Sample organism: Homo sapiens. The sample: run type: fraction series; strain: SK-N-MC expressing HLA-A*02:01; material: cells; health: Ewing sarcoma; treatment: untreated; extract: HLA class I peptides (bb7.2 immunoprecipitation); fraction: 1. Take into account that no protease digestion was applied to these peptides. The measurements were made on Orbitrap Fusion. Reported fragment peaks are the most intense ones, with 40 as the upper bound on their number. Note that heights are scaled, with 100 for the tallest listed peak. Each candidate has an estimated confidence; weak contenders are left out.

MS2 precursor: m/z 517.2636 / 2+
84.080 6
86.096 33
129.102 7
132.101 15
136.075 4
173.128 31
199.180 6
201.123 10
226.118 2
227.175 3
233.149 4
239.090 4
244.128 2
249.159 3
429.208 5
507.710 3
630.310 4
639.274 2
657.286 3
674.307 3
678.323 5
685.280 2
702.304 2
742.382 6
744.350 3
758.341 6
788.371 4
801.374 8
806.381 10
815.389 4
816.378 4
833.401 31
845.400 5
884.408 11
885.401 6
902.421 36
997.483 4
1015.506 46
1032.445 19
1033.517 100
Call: SLDKGENGTL (99%)
Precursor mass error: +3.8 ppm
Backbone bonds with an ion: 5 of 9
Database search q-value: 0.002
Protein match: Calcineurin B homologous protein 1 (CHP1, Q99653)
Residues whose order the peaks leave open: S1-L2, D3-E6
Explained peaks:
132.101 y1
233.149 y2
833.401 y8
201.123 b2
630.310 b6
744.350 b7
801.374 b8
902.421 b9
815.389 y8-18
816.378 y8-17
884.408 b9-18
885.401 b9-17
173.128 a2
1033.517 prec
244.128 DK internal
429.208 KGEN internal
84.080 imm(K-17)
86.096 imm(L/I)